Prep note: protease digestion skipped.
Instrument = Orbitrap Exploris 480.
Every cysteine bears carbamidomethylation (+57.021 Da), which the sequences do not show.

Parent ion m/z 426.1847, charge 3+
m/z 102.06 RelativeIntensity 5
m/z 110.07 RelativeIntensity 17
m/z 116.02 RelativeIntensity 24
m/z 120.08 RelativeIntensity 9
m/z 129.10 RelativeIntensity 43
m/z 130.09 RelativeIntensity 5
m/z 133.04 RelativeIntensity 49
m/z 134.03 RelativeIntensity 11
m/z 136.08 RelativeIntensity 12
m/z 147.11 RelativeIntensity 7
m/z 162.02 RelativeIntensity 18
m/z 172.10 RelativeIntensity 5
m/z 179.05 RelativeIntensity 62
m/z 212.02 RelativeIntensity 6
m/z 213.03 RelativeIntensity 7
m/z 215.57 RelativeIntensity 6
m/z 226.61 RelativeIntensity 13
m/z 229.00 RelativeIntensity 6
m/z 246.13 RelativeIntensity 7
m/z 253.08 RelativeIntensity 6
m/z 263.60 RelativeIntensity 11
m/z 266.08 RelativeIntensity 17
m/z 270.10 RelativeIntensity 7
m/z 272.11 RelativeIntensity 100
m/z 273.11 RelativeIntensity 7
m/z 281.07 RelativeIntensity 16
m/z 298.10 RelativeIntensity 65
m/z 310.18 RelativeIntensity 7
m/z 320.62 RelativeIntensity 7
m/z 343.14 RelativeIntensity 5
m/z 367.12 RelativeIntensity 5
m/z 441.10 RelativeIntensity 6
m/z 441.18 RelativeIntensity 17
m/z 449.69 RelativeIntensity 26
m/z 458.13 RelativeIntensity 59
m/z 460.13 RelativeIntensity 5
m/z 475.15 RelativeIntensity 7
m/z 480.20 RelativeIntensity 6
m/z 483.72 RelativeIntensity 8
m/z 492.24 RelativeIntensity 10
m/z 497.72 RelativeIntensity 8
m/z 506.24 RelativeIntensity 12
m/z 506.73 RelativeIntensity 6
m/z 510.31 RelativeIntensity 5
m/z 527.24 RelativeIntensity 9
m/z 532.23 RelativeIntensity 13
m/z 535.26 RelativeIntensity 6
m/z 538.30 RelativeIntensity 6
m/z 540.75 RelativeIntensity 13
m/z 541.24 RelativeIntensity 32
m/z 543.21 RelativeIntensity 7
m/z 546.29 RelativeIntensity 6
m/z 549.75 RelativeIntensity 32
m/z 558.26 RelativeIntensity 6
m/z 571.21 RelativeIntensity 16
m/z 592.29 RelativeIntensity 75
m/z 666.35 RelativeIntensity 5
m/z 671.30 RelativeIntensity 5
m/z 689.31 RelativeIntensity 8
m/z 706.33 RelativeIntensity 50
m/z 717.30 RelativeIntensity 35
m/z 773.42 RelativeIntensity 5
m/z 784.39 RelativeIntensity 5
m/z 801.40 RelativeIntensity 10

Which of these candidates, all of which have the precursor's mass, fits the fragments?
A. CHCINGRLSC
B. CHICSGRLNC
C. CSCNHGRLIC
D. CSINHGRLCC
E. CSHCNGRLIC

Which one? A, CHCINGRLSC. For the b and y ions, the match counts are 11 for A, 5 for B, 2 for C, 2 for D and 2 for E.

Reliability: confident
Peak labels: 110.07 Imm-H; 133.04 a1; 179.05 y1; 266.08 y2; 270.10 a2; 298.10 b2; 343.14 b5(2+); 441.18 b7-NH3(2+); 449.69 b7(2+); 458.13 b3; 497.72 b8-NH3(2+); 506.24 b8(2+); 540.75 b9-H2O(2+); 541.24 b9-NH3(2+); 543.21 a4; 549.75 b9(2+); 571.21 b4; 592.29 y5; 689.31 y6-NH3; 706.33 y6; 801.40 y7-H2O